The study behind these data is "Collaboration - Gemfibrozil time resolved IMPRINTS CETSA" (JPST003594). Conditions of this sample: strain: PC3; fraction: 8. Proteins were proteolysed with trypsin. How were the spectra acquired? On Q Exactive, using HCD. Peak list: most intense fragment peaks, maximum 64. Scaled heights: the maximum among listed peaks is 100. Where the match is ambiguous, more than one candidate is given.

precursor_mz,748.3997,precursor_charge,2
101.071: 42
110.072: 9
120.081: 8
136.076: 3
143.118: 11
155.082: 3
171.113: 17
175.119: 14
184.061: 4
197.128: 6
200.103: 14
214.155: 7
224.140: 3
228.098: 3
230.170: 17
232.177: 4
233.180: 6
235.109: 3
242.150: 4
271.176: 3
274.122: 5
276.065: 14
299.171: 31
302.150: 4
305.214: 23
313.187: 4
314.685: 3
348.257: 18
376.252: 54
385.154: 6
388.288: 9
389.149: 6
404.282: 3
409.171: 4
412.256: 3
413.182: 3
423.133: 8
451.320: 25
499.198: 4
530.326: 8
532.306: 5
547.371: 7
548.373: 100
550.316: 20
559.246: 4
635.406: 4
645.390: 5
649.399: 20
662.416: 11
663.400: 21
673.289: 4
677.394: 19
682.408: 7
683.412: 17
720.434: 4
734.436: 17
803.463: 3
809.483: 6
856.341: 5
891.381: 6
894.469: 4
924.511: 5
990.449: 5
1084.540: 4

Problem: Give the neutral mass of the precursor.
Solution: It is 1494.785 Da, since (m/z − 1.00728) × 2 gives that value.

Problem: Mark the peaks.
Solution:
451.320	y1
548.373	y2
662.416	y3
809.483	y4
924.511	y5
1084.540	y6
171.113	b2
299.171	b3
412.256	b4
645.390	y3-NH3
143.118	a2
271.176	a3
313.187	internal-AQL
389.149	internal-LC[Carbamidomethyl]D
423.133	internal-C[Carbamidomethyl]DF
101.071	immonium Q
120.081	immonium F
305.214	whole tag

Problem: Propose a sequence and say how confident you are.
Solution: VAQLC[Carbamidomethyl]DFNPK[TMTpro] (99%)

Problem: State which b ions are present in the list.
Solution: b2, b3 and b4.